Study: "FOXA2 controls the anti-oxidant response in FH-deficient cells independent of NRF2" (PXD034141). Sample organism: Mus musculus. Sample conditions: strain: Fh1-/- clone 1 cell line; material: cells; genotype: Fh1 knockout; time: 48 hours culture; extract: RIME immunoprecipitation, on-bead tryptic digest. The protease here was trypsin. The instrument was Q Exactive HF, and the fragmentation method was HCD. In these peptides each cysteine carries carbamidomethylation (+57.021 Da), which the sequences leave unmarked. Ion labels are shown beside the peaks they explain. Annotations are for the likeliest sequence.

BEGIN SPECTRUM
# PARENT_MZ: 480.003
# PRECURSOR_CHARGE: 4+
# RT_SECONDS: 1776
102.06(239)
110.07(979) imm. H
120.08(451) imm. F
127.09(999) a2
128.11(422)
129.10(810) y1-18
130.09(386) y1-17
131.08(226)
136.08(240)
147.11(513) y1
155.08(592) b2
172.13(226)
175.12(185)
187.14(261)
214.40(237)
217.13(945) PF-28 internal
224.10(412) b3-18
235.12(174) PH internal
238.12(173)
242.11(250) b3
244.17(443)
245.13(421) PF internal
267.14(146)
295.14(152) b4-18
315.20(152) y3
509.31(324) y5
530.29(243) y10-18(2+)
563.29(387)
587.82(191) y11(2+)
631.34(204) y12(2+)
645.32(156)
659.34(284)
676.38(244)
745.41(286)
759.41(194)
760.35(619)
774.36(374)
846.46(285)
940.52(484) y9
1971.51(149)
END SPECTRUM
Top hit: GPSAPFVSPHSSTRPPPAK
Probability: 90%
PTMs: none; Monoisotopic mass: 1915.9904 Da; Explained intensity: 60%; Backbone bonds with an ion: 8 of 18; From protein: 28S rRNA (cytosine-C(5))-methyltransferase (Nop2, Q922K7); Position in protein: 760-778; Species: Mus musculus; Precursor neutral mass: 1915.983 Da; Residues the ladder does not order: G1-P2, A4-V7, P9-H10, S11-R14, P17-A18